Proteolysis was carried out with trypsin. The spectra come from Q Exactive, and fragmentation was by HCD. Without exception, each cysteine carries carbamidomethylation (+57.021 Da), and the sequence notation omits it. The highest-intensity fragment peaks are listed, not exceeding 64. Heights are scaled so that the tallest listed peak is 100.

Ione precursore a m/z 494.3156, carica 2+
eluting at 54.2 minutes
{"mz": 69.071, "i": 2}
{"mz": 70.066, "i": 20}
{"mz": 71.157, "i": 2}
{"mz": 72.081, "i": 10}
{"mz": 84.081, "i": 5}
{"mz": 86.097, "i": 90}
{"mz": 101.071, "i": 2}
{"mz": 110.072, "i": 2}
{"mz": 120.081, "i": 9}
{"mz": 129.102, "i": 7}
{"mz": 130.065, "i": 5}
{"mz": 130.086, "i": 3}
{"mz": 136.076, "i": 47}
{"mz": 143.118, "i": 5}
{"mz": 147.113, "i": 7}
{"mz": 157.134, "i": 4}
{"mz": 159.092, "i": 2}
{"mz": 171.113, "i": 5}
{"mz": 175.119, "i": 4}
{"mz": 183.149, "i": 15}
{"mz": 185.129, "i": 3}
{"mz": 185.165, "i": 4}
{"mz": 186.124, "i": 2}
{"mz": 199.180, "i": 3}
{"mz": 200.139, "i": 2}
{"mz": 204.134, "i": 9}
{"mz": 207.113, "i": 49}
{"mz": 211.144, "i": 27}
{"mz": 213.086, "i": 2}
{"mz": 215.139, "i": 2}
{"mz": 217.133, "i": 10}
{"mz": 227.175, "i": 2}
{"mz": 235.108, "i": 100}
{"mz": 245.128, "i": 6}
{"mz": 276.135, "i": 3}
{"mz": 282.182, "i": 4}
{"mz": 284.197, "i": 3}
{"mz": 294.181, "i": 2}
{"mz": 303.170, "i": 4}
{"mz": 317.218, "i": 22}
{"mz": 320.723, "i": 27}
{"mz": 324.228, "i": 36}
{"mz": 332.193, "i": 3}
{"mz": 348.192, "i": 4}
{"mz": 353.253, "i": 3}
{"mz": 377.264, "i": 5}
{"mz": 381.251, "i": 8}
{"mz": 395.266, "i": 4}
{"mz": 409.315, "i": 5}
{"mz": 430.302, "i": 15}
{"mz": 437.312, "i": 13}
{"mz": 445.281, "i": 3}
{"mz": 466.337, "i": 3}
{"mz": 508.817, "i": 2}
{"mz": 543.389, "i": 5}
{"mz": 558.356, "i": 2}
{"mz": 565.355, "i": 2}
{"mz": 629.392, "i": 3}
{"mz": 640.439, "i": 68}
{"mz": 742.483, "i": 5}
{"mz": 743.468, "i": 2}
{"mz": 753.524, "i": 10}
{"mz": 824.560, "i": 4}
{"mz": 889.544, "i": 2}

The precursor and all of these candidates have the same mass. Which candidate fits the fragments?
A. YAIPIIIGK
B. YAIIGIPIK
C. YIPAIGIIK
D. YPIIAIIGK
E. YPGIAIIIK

A
Ion matches (b and y): 12 for A, 8 for B, 4 for C, 5 for D and 2 for E.

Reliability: 99%
Ion assignments: 147.113 -> y1 | 204.134 -> y2 | 317.218 -> y3 | 430.302 -> y4 | 543.389 -> y5 | 640.439 -> y6 | 320.723 -> y6++ | 753.524 -> y7 | 377.264 -> y7++ | 824.560 -> y8 | 235.108 -> b2 | 348.192 -> b3 | 129.102 -> y1-H2O | 130.086 -> y1-NH3 | 186.124 -> y2-H2O | 207.113 -> a2 | 143.118 -> int IG-CO | 157.134 -> int AI-CO | 171.113 -> int IG | 183.149 -> int IP-CO | 185.129 -> int AI | 199.180 -> int II-CO | 211.144 -> int IP | 227.175 -> int II | 282.182 -> int AIP | 284.197 -> int IIG | 324.228 -> int IPI | 395.266 -> int AIPI | 437.312 -> int IPII | 70.066 -> imm(P) | 84.081 -> imm(K-NH3) | 86.097 -> imm(L/I) | 136.076 -> imm(Y)